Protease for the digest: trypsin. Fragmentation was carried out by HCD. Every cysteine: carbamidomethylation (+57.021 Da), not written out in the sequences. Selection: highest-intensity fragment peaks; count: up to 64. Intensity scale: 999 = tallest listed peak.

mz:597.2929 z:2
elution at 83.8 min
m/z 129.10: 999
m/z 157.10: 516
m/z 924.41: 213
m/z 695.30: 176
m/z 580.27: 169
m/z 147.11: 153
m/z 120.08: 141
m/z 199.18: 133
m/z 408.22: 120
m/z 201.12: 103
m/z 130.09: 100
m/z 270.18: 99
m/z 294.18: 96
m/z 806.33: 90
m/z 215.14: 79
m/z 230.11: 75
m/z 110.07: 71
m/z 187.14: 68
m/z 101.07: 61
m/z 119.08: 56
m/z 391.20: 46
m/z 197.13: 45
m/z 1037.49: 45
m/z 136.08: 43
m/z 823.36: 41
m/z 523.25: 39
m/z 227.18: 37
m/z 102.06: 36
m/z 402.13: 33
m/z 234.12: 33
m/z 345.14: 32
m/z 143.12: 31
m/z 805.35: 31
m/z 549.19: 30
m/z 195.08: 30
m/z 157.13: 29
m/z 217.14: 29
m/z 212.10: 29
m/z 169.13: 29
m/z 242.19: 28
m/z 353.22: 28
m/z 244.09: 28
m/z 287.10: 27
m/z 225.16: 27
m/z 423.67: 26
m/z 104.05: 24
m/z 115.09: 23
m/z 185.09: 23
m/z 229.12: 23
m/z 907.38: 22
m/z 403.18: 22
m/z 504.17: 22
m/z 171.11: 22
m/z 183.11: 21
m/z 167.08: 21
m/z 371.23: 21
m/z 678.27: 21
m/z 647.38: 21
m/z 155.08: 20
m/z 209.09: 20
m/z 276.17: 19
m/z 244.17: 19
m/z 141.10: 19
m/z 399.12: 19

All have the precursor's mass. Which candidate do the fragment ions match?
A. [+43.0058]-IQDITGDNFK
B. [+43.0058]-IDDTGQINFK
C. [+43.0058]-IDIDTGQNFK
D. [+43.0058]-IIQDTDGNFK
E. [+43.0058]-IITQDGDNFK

E

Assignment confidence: probable
Fragment matches: immonium Q = 101.07, immonium F = 120.08, a1 = 129.10, y1-NH3 = 130.09, y1 = 147.11, b1 = 157.10, int(IT-CO) = 187.14, int(IT-H2O) = 197.13, int(TQ-H2O) = 212.10, int(IT) = 215.14, int(TQ) = 230.11, a2 = 242.19, int(QD) = 244.09, b2 = 270.18, y2-H2O = 276.17, int(GDN) = 287.10, y2 = 294.18, int(TQD) = 345.14, b3-H2O = 353.22, b3 = 371.23, y3-NH3 = 391.20, int(DGDN) = 402.13, y7-H2O^2+ = 403.18, y3 = 408.22, y4 = 523.25, y5 = 580.27, y6-NH3 = 678.27, y6 = 695.30, y7-H2O = 805.35, y7-NH3 = 806.33, y7 = 823.36, y8-NH3 = 907.38, y8 = 924.41, y9 = 1037.49